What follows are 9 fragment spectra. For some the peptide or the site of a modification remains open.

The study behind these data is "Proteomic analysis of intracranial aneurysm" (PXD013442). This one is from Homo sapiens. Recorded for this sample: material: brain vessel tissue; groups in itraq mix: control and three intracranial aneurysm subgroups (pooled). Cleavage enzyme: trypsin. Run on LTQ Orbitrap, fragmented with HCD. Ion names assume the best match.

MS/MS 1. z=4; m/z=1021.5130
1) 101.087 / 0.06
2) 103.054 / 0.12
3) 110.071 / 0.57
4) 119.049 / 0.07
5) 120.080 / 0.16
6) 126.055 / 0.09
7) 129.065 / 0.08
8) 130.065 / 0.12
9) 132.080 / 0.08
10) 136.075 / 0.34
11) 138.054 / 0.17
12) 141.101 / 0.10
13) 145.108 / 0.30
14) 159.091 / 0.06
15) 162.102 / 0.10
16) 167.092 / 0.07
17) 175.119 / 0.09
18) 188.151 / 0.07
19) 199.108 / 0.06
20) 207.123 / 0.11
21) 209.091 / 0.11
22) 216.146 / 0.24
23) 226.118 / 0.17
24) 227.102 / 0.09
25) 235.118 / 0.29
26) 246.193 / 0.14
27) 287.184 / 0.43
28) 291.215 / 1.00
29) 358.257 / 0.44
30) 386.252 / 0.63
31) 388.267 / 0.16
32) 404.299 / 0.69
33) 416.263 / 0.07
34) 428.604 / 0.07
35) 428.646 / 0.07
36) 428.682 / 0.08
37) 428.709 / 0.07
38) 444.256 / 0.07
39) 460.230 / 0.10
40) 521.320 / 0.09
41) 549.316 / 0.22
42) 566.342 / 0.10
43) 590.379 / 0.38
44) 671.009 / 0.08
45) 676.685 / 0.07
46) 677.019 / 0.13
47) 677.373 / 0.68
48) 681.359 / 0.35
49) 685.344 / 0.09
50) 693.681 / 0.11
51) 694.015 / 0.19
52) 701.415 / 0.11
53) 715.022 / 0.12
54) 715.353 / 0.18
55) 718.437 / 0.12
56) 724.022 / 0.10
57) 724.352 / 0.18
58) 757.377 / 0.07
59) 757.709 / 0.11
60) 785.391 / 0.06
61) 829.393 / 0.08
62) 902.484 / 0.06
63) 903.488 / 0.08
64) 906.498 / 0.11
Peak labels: 110.071 imm H; 136.075 imm Y; 145.108 intact tag; 159.091 imm W; 188.151 a1; 207.123 int PH-CO; 216.146 b1; 226.118 int QP; 235.118 int PH; 287.184 b2; 291.215 y1; 358.257 a3; 386.252 b3; 404.299 y2; 460.230 int PQPH; 521.320 a4; 549.316 b4; 590.379 y3; 677.373 b5; 681.359 b11^2; 685.344 int PQPHPQ; 701.415 y4-NH3; 718.437 y4; 724.022 b18^3; 724.352 b18^3 isotope; 902.484 b7; 903.488 b7 isotope; 906.498 y6
ID: (itraq4)-AAVYQPQPHPQPPPYGHC(cam)VTDSGVVYSVGMQWLK(itraq4) as its M+1 isotope
Reliability: good
Monoisotopic mass: 4081.0222 Da
Explained intensity: 69%
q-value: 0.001
Protein: Fibronectin (FN1, P02751)
Protein's organism: Homo sapiens
Residues whose order the peaks leave open: P6-Q7, P8-Q11, P12-C18, V19-V28, G29-M30

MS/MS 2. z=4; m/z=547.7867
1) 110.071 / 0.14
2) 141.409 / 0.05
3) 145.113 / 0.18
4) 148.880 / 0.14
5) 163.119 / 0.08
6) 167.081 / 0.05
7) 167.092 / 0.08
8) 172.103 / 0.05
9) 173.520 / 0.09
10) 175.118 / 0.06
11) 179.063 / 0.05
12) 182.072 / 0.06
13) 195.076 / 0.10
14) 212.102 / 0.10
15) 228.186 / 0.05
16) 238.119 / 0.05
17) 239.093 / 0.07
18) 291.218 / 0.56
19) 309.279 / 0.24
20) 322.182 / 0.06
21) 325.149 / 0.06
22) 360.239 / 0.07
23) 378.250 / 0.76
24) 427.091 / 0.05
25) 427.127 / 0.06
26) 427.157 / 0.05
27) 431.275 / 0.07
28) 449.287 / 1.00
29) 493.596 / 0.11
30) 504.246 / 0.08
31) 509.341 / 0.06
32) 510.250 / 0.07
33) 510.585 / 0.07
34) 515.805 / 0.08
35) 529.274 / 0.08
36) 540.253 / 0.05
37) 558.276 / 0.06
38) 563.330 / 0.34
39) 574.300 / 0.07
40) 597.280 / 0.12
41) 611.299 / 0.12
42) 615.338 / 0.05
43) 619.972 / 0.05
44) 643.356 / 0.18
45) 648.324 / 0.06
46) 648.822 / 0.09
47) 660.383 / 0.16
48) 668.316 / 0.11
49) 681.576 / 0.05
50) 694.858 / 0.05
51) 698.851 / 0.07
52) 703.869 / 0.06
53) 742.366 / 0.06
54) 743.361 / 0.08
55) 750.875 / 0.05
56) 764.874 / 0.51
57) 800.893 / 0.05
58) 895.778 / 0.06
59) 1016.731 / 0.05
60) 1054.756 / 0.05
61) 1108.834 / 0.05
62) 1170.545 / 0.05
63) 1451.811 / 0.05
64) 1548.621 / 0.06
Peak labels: 110.071 imm H; 212.102 int NP; 291.218 y1; 322.182 y5-NH3^2; 360.239 y2-H2O; 378.250 y2; 431.275 y3-H2O; 449.287 y3; 510.250 b12^3; 510.585 b12^3 isotope; 558.276 b8^2; 563.330 y4; 574.300 y15^3; 597.280 b3; 615.338 y10^2; 643.356 y5-NH3; 648.324 b10-H2O^2; 648.822 b10-NH3^2; 660.383 y5; 668.316 b4; 698.851 b11-H2O^2; 703.869 y12-NH3^2; 764.874 b12^2
ID: (itraq4)-H(cam)EEAPGHRPTTNPNASK(itraq4)
Reliability: speculative
Not ruled out: (itraq4)-HEEAPGH(cam)RPTTNPNASK(itraq4) [speculative]; (itraq4)-HEE(cam)APGHRPTTNPNASK(itraq4) [speculative]; (itraq4)-HE(cam)EAPGHRPTTNPNASK(itraq4) [speculative]

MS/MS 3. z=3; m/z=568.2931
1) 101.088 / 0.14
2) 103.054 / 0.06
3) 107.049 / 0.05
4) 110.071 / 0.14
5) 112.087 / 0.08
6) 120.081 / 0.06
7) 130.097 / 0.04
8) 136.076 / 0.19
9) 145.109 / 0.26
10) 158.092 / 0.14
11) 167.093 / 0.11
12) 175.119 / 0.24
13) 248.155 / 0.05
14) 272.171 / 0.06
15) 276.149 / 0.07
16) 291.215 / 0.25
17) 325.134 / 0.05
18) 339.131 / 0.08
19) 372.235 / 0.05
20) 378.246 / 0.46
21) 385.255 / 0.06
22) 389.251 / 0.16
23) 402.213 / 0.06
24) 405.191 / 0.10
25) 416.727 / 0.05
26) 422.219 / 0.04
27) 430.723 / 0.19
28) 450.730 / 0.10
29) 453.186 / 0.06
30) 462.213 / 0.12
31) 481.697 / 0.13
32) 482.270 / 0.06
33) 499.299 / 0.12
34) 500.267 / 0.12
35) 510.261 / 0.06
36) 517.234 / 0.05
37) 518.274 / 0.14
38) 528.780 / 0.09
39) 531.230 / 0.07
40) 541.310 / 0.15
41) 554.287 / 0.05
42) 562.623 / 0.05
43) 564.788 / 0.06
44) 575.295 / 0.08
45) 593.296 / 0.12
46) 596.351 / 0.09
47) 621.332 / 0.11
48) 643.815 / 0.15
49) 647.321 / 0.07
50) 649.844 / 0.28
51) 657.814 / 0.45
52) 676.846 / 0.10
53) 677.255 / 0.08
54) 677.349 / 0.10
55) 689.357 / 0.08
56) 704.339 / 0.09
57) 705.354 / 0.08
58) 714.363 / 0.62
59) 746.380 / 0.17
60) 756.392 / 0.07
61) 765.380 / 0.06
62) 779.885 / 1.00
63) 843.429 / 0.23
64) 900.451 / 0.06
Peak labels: 112.087 imm R-NH3; 145.109 intact tag; 158.092 y1-NH3; 175.119 y1; 248.155 a1; 276.149 b1; 389.251 y3; 422.219 y8^2; 430.723 b5^2; 462.213 b2; 500.267 y9^2; 562.623 p-NH3^3; 564.788 y10^2; 575.295 b3; 593.296 b9^2; 621.332 y11^2; 657.814 b10^2; 689.357 y6; 704.339 b4; 705.354 b11-H2O^2; 714.363 b11^2; 746.380 y7; 843.429 y8
ID: (itraq4)-ME(cam)LERPGGNEITR
Reliability: tentative
Not ruled out: (itraq4)-MELE(cam)RPGGNEITR [speculative]; (itraq4)-MELERPGGNE(cam)ITR [speculative]

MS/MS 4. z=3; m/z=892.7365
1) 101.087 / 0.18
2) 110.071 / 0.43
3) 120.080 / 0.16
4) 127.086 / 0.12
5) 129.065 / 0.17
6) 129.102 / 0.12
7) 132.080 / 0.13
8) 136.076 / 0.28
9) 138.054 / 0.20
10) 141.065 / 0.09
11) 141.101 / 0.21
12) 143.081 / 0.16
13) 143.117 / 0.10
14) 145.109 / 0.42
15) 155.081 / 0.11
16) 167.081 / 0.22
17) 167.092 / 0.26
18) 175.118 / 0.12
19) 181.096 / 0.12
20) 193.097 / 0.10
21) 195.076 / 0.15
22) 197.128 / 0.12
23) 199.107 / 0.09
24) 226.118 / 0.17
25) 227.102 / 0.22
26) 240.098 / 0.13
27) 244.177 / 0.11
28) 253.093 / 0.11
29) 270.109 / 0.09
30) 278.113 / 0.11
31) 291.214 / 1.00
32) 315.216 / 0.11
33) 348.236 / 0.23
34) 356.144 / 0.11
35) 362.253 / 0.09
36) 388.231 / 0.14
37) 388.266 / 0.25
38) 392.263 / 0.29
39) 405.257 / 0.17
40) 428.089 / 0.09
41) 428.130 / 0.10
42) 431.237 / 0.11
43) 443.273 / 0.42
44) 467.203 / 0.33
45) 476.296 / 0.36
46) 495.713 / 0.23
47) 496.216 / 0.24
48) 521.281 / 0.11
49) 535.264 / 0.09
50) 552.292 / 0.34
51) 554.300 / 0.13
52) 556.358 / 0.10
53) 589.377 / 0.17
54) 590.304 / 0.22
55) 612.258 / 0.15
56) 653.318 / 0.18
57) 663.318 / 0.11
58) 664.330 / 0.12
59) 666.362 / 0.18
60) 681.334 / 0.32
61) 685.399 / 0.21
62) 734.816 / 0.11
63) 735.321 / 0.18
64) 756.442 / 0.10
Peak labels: 110.071 imm H; 120.080 imm F; 136.076 imm Y; 145.109 intact tag; 270.109 int DGP; 291.214 y1; 356.144 int PEE; 392.263 y2; 467.203 b7^2; 495.713 b8^2; 496.216 b8^2 isotope; 521.281 b4; 535.264 y3-NH3; 552.292 y3; 663.318 y4-H2O; 681.334 y4; 734.816 b12^2; 735.321 b12^2 isotope
ID: (itraq4)-ATFGC(cam)HDGYSLDGPEEIEC(cam)TK(itraq4) as its M+2 isotope
Reliability: good
Monoisotopic mass: 2673.1931 Da
Explained intensity: 40%
Protein: Beta-2-glycoprotein 1 (APOH, P02749)
Protein's organism: Homo sapiens
Residues whose order the peaks leave open: A1-G4, C5-D7, Y9-D12, G13-I17

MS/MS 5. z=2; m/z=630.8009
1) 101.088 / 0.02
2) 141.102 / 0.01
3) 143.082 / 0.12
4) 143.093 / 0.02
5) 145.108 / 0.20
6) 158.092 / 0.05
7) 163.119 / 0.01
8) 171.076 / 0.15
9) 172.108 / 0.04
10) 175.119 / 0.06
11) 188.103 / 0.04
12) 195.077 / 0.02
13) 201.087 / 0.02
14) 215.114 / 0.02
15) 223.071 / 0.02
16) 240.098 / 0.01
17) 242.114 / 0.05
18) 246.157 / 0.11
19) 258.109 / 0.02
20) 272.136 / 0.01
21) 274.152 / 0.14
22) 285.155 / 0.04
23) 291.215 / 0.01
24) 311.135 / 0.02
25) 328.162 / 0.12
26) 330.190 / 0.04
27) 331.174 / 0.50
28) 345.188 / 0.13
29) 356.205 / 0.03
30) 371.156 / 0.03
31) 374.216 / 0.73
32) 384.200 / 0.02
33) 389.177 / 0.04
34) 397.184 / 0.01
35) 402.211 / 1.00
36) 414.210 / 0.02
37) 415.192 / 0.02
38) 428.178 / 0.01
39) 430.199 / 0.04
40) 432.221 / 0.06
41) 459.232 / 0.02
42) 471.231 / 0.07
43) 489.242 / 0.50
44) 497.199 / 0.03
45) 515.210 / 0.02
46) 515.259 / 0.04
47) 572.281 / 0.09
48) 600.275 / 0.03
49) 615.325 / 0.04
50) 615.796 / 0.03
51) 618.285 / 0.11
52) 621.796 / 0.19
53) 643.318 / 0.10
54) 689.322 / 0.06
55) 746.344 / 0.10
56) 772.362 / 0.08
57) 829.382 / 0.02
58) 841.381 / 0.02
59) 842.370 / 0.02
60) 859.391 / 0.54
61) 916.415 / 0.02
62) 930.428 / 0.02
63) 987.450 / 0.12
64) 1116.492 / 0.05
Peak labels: 143.082 int P(ox)G-CO; 145.108 intact tag; 158.092 y1-NH3; 171.076 int P(ox)G; 175.119 y1; 201.087 int AE; 215.114 y2-NH3; 240.098 int GAE-H2O; 242.114 int GAP(ox); 246.157 a1; 258.109 int GAE; 274.152 b1; 328.162 y3-NH3; 331.174 b2; 345.188 y3; 371.156 int P(ox)GAE; 374.216 a3; 384.200 b3-H2O; 402.211 b3; 414.210 y4-H2O; 415.192 y4-NH3; 428.178 int P(ox)GAEG; 430.199 y9^2; 432.221 y4; 471.231 y5-H2O; 489.242 y5; 515.210 int P(ox)GAEGS; 515.259 b4; 572.281 b5; 600.275 y6-H2O; 615.325 a6; 618.285 y6; 621.796 p-H2O^2; 643.318 b6; 689.322 y7; 746.344 y8; 772.362 b7; 829.382 b8; 841.381 y9-H2O; 842.370 y9-NH3; 859.391 y9; 916.415 b9; 930.428 y10; 987.450 y11
ID: (itraq4)-EGAP(ox)GAEGSP(ox)GR
Reliability: fair

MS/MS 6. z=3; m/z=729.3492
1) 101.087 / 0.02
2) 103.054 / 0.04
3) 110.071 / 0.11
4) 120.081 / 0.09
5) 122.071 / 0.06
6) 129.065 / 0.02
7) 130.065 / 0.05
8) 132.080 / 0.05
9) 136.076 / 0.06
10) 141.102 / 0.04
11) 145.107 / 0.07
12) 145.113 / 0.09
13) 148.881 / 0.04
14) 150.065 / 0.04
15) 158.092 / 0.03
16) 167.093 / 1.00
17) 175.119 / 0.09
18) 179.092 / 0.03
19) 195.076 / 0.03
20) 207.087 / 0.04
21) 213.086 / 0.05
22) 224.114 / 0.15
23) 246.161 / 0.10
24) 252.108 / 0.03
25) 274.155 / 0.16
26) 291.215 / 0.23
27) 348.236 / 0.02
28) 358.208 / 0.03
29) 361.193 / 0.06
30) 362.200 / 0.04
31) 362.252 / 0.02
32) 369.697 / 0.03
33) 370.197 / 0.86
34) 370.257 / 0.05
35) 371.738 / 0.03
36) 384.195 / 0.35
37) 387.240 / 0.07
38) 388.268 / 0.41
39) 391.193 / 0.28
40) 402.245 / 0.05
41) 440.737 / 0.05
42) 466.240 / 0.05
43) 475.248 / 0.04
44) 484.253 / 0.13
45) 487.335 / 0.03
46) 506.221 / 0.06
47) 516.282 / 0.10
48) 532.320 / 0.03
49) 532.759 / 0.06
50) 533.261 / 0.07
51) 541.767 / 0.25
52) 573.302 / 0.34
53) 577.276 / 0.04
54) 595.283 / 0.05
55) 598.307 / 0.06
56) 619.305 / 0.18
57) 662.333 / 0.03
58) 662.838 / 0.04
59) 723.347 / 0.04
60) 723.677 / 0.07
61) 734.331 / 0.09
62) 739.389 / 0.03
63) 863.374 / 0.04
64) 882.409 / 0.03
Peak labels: 110.071 imm H; 158.092 y1-NH3; 175.119 y1; 246.161 a1; 274.155 b1; 384.195 b5^2; 387.240 b2; 391.193 y3; 440.737 b6^2; 475.248 b7-H2O^2; 484.253 b7^2; 506.221 y4; 516.282 b3; 532.759 b8-H2O^2; 533.261 b8-H2O^2 isotope; 541.767 b8^2; 573.302 b4; 598.307 b9^2; 619.305 y5; 662.333 b10^2; 662.838 b10^2 isotope; 723.347 p-H2O^3; 723.677 p-NH3^3; 734.331 y6; 863.374 y7
ID: (itraq4)-ELEGH(cam)ISDLQEDLDSER
Reliability: good
Monoisotopic mass: 2185.0257 Da
Explained intensity: 41%
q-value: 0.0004
Protein: Myosin-11 (MYH11, P35749)
Protein's organism: Homo sapiens
Residues whose order the peaks leave open: S15-E16

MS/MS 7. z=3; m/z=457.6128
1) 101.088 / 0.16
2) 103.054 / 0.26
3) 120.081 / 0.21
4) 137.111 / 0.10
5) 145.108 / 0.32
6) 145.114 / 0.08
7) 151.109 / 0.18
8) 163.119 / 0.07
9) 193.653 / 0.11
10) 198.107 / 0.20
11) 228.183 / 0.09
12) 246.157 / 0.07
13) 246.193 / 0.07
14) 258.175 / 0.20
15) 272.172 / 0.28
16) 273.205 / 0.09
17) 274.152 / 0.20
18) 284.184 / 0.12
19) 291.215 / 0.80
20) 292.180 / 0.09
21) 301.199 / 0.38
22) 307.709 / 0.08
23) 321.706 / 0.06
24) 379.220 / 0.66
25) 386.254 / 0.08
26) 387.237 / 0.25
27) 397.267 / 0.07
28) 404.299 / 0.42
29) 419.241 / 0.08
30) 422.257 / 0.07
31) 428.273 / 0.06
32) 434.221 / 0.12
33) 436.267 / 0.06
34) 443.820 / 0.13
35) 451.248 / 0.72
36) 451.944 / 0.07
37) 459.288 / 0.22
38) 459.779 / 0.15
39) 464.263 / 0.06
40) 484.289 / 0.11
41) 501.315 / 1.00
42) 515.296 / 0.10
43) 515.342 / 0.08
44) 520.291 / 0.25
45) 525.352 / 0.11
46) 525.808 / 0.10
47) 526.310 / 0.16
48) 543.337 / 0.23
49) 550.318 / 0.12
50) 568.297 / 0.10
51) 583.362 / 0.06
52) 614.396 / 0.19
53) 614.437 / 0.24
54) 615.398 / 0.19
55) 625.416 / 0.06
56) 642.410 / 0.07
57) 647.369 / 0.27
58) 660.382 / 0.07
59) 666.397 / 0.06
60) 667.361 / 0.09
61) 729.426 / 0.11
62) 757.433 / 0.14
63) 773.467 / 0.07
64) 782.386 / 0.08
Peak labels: 145.108 intact tag; 151.109 b1^2; 272.172 b3^2; 273.205 y1-H2O; 291.215 y1; 321.706 b4^2; 379.220 b5^2; 397.267 b2-NH3; 404.299 y2; 484.289 y3-NH3; 501.315 y3; 515.342 a3; 526.310 b3-NH3; 543.337 b3; 614.396 y4; 642.410 b4; 729.426 y5; 757.433 b5
ID: (itraq4)-RLEVDID(-h2o)IK(itraq4)
Reliability: good
Monoisotopic mass: 1369.8173 Da
Explained intensity: 43%
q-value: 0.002
Protein: Fibrinogen alpha chain (FGA, P02671)
Protein's organism: Homo sapiens
Residues whose order the peaks leave open: L2-E3

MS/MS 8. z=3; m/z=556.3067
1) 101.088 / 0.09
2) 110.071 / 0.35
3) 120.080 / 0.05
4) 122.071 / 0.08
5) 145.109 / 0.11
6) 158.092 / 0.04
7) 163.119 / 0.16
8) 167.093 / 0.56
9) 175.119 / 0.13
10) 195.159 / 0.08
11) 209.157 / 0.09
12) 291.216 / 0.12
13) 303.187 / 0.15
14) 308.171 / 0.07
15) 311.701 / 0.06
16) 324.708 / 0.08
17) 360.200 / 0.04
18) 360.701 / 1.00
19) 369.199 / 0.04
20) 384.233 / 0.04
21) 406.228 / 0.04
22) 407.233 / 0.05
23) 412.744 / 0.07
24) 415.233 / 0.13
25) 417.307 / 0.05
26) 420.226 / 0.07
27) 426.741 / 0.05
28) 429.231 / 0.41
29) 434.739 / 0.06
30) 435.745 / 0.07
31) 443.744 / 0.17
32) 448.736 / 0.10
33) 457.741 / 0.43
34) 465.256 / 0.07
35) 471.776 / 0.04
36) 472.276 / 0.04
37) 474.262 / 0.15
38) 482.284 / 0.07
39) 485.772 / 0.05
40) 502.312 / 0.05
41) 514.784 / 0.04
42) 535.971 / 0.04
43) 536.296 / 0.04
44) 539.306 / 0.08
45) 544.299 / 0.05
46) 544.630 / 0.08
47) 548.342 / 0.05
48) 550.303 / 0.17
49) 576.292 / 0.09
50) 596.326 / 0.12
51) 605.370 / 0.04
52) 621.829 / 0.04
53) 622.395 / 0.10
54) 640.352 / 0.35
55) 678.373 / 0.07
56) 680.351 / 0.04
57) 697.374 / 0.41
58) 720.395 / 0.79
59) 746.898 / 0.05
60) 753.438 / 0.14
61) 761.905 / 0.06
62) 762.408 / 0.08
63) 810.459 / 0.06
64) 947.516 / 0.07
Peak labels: 110.071 imm H; 145.109 intact tag; 158.092 y1-NH3; 175.119 y1; 209.157 b1^2; 303.187 b3^2; 308.171 int LH(cam); 360.701 b4^2; 369.199 y2; 417.307 b1; 420.226 b5-H2O^2; 429.231 b5^2; 465.256 y3-NH3; 474.262 y7^2; 482.284 y3; 485.772 b6^2; 536.296 b7^2; 548.342 b2; 550.303 p-H2O^3; 596.326 y4; 605.370 b3; 680.351 y5-NH3; 697.374 y5; 720.395 b4; 746.898 b10^2; 810.459 y6; 947.516 y7
ID: (itraq4)-K(itraq4)MGDHLTNLH(cam)R
Reliability: fair

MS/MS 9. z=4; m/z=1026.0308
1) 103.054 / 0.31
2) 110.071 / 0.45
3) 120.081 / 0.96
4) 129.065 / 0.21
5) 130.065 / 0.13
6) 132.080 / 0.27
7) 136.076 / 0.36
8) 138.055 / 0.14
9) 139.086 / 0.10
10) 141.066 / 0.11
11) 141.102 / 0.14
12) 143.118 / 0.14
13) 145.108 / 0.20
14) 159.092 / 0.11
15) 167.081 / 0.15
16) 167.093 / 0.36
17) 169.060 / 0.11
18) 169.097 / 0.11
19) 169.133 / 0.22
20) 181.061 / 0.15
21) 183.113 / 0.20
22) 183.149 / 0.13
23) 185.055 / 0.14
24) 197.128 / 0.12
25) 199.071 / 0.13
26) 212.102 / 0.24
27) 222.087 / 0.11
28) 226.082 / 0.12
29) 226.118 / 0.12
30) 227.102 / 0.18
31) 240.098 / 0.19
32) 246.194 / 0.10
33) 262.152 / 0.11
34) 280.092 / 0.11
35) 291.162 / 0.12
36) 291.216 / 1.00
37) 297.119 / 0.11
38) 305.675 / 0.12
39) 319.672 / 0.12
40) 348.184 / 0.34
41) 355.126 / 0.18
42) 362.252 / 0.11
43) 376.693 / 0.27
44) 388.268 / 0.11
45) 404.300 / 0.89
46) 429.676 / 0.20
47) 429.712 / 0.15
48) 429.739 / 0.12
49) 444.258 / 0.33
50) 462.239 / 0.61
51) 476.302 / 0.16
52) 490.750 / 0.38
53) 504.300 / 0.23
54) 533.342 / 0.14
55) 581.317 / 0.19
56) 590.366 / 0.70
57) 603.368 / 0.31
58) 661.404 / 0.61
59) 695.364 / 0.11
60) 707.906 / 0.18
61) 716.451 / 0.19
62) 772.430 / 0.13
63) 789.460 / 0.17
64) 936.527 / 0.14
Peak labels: 120.081 imm F; 145.108 intact tag; 291.216 y1; 404.300 y2; 476.302 a3; 504.300 b3; 533.342 y3; 590.366 y4; 603.368 b4; 661.404 y5; 707.906 b11^2; 716.451 b5; 772.430 y6-NH3; 789.460 y6; 936.527 y7
ID: (itraq4)-M(ox)LVVLLQAN(deam)RDPDAGIDEAQVEQDAQALFQAGELK(itraq4)
Reliability: tentative
Not ruled out: (itraq4)-M(ox)LVVLLQANRDPDAGIDEAQVEQDAQALFQAGELK(itraq4) as its M+1 isotope [speculative]; (itraq4)-M(ox)LVVLLQ(deam)ANRDPDAGIDEAQVEQDAQALFQAGELK(itraq4) [speculative]